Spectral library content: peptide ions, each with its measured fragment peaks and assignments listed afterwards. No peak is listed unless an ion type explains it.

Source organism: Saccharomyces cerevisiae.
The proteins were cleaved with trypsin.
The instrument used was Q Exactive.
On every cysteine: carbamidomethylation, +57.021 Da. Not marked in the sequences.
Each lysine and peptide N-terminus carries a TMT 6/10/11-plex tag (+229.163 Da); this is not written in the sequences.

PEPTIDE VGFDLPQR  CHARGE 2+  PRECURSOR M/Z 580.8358
112.087 37 immonium R-NH3
158.093 51 y1-NH3
175.119 354 y1
226.119 171 int(PQ)
230.171 567 intact tag
286.152 65 y2-NH3
301.244 135 a1
320.125 49 int(GFD)
329.239 109 b1
383.205 301 y3-NH3
386.261 76 b2
400.231 160 y3
496.289 59 y4-NH3
505.336 47 a3
513.316 717 y4
533.330 72 b3
648.357 999 b4
733.447 59 a5
761.441 221 b5
832.433 150 y7
Reliability: 99%

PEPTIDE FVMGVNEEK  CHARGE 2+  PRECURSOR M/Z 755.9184
120.081 72 immonium F
230.171 999 intact tag
349.245 169 a1
376.277 284 y1
377.240 460 b1
448.314 108 a2
476.308 276 b2
505.320 105 y2
607.349 142 b3
634.363 71 y3
664.371 197 b4
735.445 65 a5
748.407 151 y4
763.438 127 b5
847.474 64 y5
877.482 66 b6
904.496 160 y6
1006.527 51 b7
1035.537 169 y7
1134.606 116 y8
1135.568 64 b8
Reliability: 99%

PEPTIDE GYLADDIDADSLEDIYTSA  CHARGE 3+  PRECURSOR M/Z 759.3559
136.076 307 immonium Y
159.077 133 y2-H2O
161.092 79 int(TS-CO)
173.129 112 int(SL-CO)
177.087 230 y2
187.072 160 int(AD)
189.087 95 int(TS)
201.124 191 int(SL)
203.067 58 int(DS)
229.119 115 int(DI)
230.171 416 intact tag
231.062 62 int(DD)
245.078 77 int(ED)
287.192 61 b1
302.099 95 int(ADD)
358.162 95 int(LED)
422.261 65 a2
445.194 57 int(DSLE)
450.256 259 b2
535.345 64 a3
563.340 378 b3
634.378 248 b4
749.404 233 b5
864.431 999 b6
977.517 85 b7
1092.543 145 b8
Reliability: 99%